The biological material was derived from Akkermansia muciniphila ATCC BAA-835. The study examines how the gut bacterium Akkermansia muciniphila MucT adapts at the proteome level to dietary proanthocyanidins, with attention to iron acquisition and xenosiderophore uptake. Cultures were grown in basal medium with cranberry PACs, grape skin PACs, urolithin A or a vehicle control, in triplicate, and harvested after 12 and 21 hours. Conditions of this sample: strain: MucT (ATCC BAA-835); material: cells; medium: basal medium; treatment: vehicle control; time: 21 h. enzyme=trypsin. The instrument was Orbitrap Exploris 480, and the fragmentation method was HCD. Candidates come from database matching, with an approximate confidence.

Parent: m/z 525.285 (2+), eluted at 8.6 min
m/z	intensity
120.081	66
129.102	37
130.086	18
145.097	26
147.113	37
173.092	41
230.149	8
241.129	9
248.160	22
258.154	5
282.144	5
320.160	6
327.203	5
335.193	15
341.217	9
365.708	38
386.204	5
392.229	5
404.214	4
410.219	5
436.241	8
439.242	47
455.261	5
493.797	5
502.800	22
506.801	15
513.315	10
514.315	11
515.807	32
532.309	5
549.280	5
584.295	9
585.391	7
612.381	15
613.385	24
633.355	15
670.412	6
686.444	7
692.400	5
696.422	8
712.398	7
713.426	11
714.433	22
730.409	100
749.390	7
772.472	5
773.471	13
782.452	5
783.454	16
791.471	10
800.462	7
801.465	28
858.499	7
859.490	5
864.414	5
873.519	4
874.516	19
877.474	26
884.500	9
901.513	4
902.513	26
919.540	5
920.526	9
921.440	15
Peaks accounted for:
mz,ion
147.113,y1
404.214,y3
532.309,y4
633.355,y5
730.409,y6
365.708,y6²⁺
877.474,y7
439.242,y7²⁺
173.092,b2
320.160,b3
129.102,y1-H2O
130.086,y1-NH3
386.204,y3-H2O
712.398,y6-H2O
145.097,a2
230.149,internal-TK
327.203,internal-PTK
455.261,internal-PTKQ
120.081,F immonium
ID: TAFPTKQEK 0.99
Molecular formula: C47H76N12O15
Theoretical neutral mass: 1048.5553 Da
Bonds covered: 6 of 8
Protein: Ribonuclease R (rnr, B2UQL2)
Residues: 738-746
Organism: Akkermansia muciniphila
Precursor neutral mass: 1048.555 Da